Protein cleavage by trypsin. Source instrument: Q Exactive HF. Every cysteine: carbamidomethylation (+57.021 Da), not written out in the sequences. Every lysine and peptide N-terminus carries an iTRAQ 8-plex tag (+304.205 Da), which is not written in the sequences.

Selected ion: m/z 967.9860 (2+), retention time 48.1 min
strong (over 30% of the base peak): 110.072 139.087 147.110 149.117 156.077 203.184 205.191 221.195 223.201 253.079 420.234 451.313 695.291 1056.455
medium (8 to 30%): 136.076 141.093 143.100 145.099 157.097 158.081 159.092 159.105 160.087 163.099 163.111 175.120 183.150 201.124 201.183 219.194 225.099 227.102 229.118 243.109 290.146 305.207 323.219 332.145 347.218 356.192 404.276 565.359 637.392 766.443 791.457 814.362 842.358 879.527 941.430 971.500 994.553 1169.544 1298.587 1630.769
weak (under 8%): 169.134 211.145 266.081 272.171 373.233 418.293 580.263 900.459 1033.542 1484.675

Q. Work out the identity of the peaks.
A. 451.313 = y1, 637.392 = y2, 766.443 = y3, 879.527 = y4, 994.553 = y5, 420.234 = b1, 580.263 = b2, 695.291 = b3, 842.358 = b4, 941.430 = b5, 1056.455 = b6, 1169.544 = b7, 1298.587 = b8, 1484.675 = b9, 814.362 = a4, 159.092 = W immonium

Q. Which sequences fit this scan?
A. DCDFVDLEWK 99%